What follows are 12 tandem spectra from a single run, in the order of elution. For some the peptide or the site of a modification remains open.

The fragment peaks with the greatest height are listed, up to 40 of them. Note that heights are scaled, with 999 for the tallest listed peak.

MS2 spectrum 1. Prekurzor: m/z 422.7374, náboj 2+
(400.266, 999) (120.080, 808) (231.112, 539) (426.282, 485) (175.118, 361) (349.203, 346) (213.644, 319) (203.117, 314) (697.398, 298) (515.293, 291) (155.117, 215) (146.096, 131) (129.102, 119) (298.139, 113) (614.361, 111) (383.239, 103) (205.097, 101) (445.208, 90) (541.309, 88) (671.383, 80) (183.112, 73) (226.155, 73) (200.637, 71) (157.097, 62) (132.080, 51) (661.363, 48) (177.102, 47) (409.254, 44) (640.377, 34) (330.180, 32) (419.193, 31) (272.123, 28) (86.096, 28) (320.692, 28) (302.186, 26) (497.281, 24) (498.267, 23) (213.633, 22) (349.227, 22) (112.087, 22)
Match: no confident match
Observed mass: 843.460 Da

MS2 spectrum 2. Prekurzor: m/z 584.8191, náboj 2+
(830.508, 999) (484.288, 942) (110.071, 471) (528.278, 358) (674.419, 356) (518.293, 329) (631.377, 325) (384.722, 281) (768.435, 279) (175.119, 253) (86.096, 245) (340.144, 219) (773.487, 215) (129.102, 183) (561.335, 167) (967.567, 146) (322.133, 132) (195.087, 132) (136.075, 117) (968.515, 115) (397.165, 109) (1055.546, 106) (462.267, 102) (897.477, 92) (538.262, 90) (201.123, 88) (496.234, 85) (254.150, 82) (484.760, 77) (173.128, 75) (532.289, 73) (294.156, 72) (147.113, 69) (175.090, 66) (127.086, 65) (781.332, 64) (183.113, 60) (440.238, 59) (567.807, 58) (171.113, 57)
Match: ISAEHLSIE[+14.0157]R
Confidence: 85%
Molecular formula: C50H85N15O17
Bond coverage: 7 of 9
Observed mass: 1167.624 Da
Assignments: 86.096 -> L/I immonium; 110.071 -> H immonium; 173.128 -> a2; 175.119 -> y1; 183.113 -> b2-H2O; 201.123 -> b2; 254.150 -> b3-H2O; 384.722 -> y6^2; 440.238 -> y7-H2O^2; 484.760 -> y8^2; 518.293 -> y4; 528.278 -> y9^2; 538.262 -> b5; 631.377 -> y5; 768.435 -> y6; 897.477 -> y7; 968.515 -> y8; 1055.546 -> y9

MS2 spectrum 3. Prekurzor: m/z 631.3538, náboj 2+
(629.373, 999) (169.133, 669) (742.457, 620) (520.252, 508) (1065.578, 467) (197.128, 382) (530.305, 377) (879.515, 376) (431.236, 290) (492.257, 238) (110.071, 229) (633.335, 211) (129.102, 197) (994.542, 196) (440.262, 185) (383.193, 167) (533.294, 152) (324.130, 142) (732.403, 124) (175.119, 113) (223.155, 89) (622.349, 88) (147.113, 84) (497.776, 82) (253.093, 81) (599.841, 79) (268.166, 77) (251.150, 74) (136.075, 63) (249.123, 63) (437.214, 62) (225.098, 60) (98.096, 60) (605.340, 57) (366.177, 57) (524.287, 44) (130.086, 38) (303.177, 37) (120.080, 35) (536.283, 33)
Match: [+26.0157]-AVADHIVVGAGAR
Confidence: 85%
Bond coverage: 9 of 12
Observed mass: 1260.693 Da
Assignments: 110.071 -> H immonium; 169.133 -> a2; 175.119 -> y1; 197.128 -> b2; 223.155 -> int HI-CO; 225.098 -> int DH-CO; 251.150 -> int HI; 253.093 -> int DH; 268.166 -> b3; 303.177 -> y3; 324.130 -> int ADH; 366.177 -> int DHI; 383.193 -> b4; 431.236 -> y5; 437.214 -> int ADHI; 440.262 -> y9^2; 492.257 -> a5; 497.776 -> y10^2; 520.252 -> b5; 524.287 -> y11-H2O^2; 530.305 -> y6; 533.294 -> y11^2; 605.340 -> a6; 622.349 -> precursor-H2O^2; 629.373 -> y7; 633.335 -> b6; 732.403 -> b7; 742.457 -> y8; 879.515 -> y9; 994.542 -> y10; 1065.578 -> y11

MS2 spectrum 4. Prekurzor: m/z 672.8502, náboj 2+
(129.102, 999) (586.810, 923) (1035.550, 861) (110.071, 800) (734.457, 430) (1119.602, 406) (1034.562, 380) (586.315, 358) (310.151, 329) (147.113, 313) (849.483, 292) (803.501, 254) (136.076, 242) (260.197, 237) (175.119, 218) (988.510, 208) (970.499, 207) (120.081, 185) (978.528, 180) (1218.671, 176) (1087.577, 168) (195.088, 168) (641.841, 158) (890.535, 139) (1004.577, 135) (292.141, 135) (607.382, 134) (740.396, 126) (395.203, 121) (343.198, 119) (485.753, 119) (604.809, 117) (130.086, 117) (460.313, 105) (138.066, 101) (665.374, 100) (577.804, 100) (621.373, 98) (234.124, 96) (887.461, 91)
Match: TAHGEN[+0.9840]LLLGYR
Confidence: 99%
Molecular formula: C59H93N17O19
Bond coverage: 8 of 11
Observed mass: 1343.686 Da
Assignments: 110.071 -> H immonium; 136.076 -> Y immonium; 175.119 -> y1; 195.088 -> int HG; 292.141 -> b3-H2O; 310.151 -> b3; 395.203 -> y3; 577.804 -> y10-H2O^2; 586.810 -> y10^2; 621.373 -> y5; 734.457 -> y6; 849.483 -> y7; 978.528 -> y8; 1035.550 -> y9

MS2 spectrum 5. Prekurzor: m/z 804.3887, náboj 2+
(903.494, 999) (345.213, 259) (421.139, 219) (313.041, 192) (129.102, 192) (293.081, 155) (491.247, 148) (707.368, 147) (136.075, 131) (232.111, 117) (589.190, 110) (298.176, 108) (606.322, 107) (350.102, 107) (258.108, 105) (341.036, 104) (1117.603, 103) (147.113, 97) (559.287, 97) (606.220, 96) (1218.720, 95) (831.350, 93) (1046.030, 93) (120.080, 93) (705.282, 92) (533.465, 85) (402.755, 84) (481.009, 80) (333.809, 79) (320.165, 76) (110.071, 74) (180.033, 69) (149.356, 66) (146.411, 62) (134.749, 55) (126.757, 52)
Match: AGEM[+31.9898]ANVPVTFNPTK
Confidence: 90%
Molecular formula: C69H110N18O24S
Bond coverage: 8 of 14
Observed mass: 1606.763 Da
Assignments: 120.080 -> F immonium; 129.102 -> y1-H2O; 147.113 -> y1; 258.108 -> b3; 293.081 -> int EM[+31.9898]; 298.176 -> int PVT; 345.213 -> y3; 350.102 -> int GEM[+31.9898]; 421.139 -> b4; 559.287 -> int PVTFN; 589.190 -> b6-NH3; 606.220 -> b6; 606.322 -> y5; 705.282 -> b7; 707.368 -> y6; 903.494 -> y8

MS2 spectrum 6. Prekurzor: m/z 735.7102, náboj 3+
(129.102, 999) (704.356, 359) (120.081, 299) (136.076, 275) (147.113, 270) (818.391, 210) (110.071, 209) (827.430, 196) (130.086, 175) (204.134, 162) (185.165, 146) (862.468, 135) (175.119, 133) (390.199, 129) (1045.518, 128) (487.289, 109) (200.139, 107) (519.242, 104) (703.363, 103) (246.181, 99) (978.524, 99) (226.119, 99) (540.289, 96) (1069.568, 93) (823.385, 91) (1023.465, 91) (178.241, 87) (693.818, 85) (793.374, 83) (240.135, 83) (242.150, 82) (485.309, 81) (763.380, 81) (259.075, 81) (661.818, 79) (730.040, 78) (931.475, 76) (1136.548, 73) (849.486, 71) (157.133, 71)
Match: KAEGTYE[+14.0157]ETLNKSEAFFVK
Confidence: 20%
Other possibilities: KAE[+14.0157]GTYEETLNKSEAFFVK - 20%
The doubt is over which residue is modified.
Observed mass: 2204.109 Da
Assignments (best match): 120.081 -> F immonium; 129.102 -> y1-H2O; 130.086 -> y1-NH3; 136.076 -> Y immonium; 147.113 -> y1; 200.139 -> b2; 246.181 -> y2; 793.374 -> b7; 827.430 -> y7; 1023.465 -> b9; 1069.568 -> y9; 1136.548 -> b10

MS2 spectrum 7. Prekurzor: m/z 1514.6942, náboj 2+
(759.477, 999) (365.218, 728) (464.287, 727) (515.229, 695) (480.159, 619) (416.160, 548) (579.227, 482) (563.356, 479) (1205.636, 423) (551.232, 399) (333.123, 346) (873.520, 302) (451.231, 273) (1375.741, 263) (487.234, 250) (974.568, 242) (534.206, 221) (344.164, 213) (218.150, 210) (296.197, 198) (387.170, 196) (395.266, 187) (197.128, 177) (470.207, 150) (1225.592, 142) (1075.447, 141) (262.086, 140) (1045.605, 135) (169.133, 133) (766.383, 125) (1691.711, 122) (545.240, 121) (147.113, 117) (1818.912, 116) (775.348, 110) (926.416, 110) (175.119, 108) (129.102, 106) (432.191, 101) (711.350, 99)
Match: MGGAM[+31.9898]VPVM[+15.9949]SNSGSGNQGIC[+57.0215]ATNPVVVFAK
Confidence: 45%
Other possibilities: M[+31.9898]GGAMVPVM[+15.9949]SNSGSGNQGIC[+57.0215]ATNPVVVFAK - 40%
The doubt is over which residue is modified.
Observed mass: 3027.374 Da
Assignments (best match): 129.102 -> y1-H2O; 147.113 -> y1; 169.133 -> int VP-CO; 197.128 -> int VP; 218.150 -> y2; 296.197 -> int VPV; 333.123 -> int C[+57.0215]AT; 344.164 -> int PVM[+15.9949]; 365.218 -> y3; 395.266 -> int PVVV; 464.287 -> y4; 480.159 -> b5; 545.240 -> int PVM[+15.9949]SN; 551.232 -> a6; 563.356 -> y5; 579.227 -> b6; 759.477 -> y7; 775.348 -> b8; 873.520 -> y8; 974.568 -> y9; 1045.605 -> y10; 1205.636 -> y11; 1225.592 -> y24^2; 1375.741 -> y13; 1818.912 -> y18

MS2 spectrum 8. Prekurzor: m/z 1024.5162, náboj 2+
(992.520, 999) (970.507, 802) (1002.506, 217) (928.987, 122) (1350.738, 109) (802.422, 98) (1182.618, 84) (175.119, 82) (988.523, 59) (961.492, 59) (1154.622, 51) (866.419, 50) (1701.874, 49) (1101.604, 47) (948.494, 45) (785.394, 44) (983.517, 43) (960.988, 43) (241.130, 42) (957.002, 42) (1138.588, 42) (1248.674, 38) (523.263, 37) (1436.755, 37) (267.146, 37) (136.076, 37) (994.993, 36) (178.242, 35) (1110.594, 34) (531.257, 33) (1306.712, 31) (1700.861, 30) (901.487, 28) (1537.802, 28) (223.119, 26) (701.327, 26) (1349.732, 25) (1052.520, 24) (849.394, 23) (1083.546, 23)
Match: [+26.0157]-TRYTSTFLSVPVM[+15.9949]ANYR
Confidence: 35%
Observed mass: 2047.018 Da
Assignments: 136.076 -> Y immonium; 175.119 -> y1; 267.146 -> b2-NH3; 523.263 -> y4; 531.257 -> b4-NH3; 802.422 -> y7-CH4SO; 849.394 -> y7-NH3; 866.419 -> y7; 901.487 -> y8-CH4SO; 928.987 -> y16-CH4SO^2; 960.988 -> y16^2; 961.492 -> y16^2 iso1; 988.523 -> y9-CH4SO; 992.520 -> precursor-CH4SO^2; 1052.520 -> y9; 1083.546 -> b9; 1101.604 -> y10-CH4SO; 1154.622 -> a10; 1182.618 -> b10; 1248.674 -> y11-CH4SO; 1436.755 -> y13-CH4SO; 1537.802 -> y14-CH4SO; 1700.861 -> y15-CH4SO; 1701.874 -> y15-CH4SO iso1

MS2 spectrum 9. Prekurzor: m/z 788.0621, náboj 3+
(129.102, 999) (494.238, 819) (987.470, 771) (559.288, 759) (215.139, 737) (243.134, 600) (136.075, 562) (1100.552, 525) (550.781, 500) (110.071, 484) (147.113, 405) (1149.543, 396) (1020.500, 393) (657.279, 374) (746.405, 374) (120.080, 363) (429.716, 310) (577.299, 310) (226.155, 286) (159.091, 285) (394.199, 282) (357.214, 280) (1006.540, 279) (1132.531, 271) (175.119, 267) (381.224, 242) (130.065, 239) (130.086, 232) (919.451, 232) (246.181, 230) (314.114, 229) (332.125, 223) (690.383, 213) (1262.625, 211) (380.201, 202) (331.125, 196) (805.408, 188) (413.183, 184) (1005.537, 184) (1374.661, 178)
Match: KPYHNFAELLETNDIW[+15.9949]EVK
Confidence: 75%
Observed mass: 2361.164 Da
Assignments: 110.071 -> H immonium; 120.080 -> F immonium; 129.102 -> y1-H2O; 130.086 -> y1-NH3; 136.075 -> Y immonium; 147.113 -> y1; 159.091 -> W immonium; 215.139 -> int EL-CO; 226.155 -> b2; 243.134 -> int EL; 246.181 -> y2; 314.114 -> int W[+15.9949]E-H2O; 331.125 -> int TND; 332.125 -> int W[+15.9949]E; 357.214 -> y3-H2O; 394.199 -> b6^2; 429.716 -> b7^2; 494.238 -> b8^2; 550.781 -> b9^2; 559.288 -> y4-H2O; 577.299 -> y4; 690.383 -> y5; 805.408 -> y6; 919.451 -> y7; 987.470 -> b8; 1020.500 -> y8; 1100.552 -> b9; 1149.543 -> y9; 1262.625 -> y10

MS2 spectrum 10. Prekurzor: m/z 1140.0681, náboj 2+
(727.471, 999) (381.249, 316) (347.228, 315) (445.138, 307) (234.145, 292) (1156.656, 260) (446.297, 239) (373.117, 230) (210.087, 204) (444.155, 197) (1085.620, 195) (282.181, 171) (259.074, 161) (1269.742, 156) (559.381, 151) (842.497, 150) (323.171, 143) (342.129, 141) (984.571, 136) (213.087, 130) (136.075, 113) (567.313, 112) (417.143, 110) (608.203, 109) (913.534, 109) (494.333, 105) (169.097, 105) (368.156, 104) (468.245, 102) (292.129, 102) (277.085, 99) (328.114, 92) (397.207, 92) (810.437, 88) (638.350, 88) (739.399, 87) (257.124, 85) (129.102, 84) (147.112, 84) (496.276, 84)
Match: EM[+15.9949]NAYQQQLATAADPALVISK with an M+1 precursor
Confidence: 40%
Other possibilities: EM[+15.9949]NAYQ[+0.9840]QQLATAADPALVISK - 20%; EM[+15.9949]NAYQQ[+0.9840]QLATAADPALVISK - 15%; EM[+15.9949]NAYQQQ[+0.9840]LATAADPALVISK - 15%
Observed mass: 2278.122 Da (M+1 peak)
Assignments (best match): 129.102 -> y1-H2O; 136.075 -> Y immonium; 147.112 -> y1; 169.097 -> int PA; 213.087 -> b2-CH4SO; 234.145 -> y2; 257.124 -> int QQ; 259.074 -> b2-H2O; 277.085 -> b2; 282.181 -> int PAL; 292.129 -> int YQ; 347.228 -> y3; 373.117 -> b3-H2O; 381.249 -> int PALV; 397.207 -> int DPAL; 444.155 -> b4-H2O; 445.138 -> b4-NH3; 446.297 -> y4; 494.333 -> int PALVI; 559.381 -> y5; 608.203 -> b5-NH3; 727.471 -> y7; 842.497 -> y8; 913.534 -> y9; 984.571 -> y10; 1085.620 -> y11; 1156.656 -> y12; 1269.742 -> y13

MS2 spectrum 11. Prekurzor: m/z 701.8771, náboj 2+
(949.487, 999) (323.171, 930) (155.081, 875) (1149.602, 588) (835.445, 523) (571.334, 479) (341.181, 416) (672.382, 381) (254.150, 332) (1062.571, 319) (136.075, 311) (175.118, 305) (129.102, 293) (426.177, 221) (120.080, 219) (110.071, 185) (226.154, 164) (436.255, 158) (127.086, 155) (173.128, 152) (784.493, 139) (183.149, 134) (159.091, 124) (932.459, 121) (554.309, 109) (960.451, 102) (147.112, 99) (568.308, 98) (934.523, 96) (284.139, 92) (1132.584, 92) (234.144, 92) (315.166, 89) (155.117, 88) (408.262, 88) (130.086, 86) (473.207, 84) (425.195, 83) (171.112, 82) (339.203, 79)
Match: [+26.0157]-AGVSLNYTPWLR
Confidence: 90%
Bond coverage: 8 of 11
Observed mass: 1401.740 Da
Assignments: 127.086 -> a2; 136.075 -> Y immonium; 155.081 -> b2; 159.091 -> W immonium; 175.118 -> y1; 226.154 -> a3; 254.150 -> b3; 284.139 -> int PW; 315.166 -> int SLN; 323.171 -> b4-H2O; 341.181 -> b4; 436.255 -> b5-H2O; 554.309 -> y4-NH3; 568.308 -> b6; 571.334 -> y4; 672.382 -> y5; 835.445 -> y6; 932.459 -> y7-NH3; 949.487 -> y7; 1062.571 -> y8; 1132.584 -> y9-NH3; 1149.602 -> y9

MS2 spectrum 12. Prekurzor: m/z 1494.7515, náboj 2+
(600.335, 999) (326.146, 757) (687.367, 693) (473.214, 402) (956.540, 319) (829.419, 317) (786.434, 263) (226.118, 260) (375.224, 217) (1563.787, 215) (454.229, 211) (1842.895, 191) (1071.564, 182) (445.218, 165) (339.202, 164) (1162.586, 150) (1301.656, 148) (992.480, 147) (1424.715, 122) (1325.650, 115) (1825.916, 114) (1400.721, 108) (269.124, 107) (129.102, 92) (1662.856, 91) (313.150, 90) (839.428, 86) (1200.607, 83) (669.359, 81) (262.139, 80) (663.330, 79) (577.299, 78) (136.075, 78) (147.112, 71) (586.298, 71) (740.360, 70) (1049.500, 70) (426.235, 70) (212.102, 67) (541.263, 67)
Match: S[-18.0106]AADFLKDYGLYVYVTEDGIVSPQIDK
Confidence: 75%
Observed mass: 2987.488 Da
Assignments: 129.102 -> y1-H2O; 136.075 -> Y immonium; 147.112 -> y1; 212.102 -> b3; 226.118 -> int PQ; 262.139 -> y2; 313.150 -> int SPQ; 339.202 -> int PQI; 375.224 -> y3; 426.235 -> int SPQI; 454.229 -> int PQID; 600.335 -> y5; 669.359 -> y6-H2O; 687.367 -> y6; 786.434 -> y7; 956.540 -> y9; 1071.564 -> y10; 1200.607 -> y11; 1301.656 -> y12; 1400.721 -> y13; 1424.715 -> y25^2; 1563.787 -> y14; 1662.856 -> y15; 1825.916 -> y16

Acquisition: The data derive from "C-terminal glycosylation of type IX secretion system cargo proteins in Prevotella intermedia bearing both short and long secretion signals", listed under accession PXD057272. Derived from Prevotella intermedia ATCC 25611 = DSM 20706. Sample details: strain: ATCC 25611; medium: brain-heart infusion and tryptic soy broth with hemin, vitamin K and cysteine; time: 24 h growth. For digestion, trypsin was used. Measured on Orbitrap Fusion Lumos.